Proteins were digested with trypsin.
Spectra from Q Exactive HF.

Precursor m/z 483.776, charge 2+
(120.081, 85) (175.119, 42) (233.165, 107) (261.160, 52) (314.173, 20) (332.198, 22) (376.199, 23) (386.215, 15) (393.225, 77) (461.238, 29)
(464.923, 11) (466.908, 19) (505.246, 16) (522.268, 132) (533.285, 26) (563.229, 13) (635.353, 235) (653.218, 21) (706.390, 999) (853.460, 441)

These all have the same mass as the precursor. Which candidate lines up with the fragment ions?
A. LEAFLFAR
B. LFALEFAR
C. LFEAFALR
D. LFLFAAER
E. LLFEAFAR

B.

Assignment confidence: confident
Annotation: 706.390 y6+ | 853.460 y7+ | 635.353 y5+ | 522.268 y4+ | 233.165 a2+ | 120.081 Imm-F | 393.225 y3+ | 261.160 b2+ | 175.119 y1+ | 461.238 int FALE | 376.199 y3-NH3+ | 332.198 b3+ | 314.173 int ALE | 505.246 y4-NH3+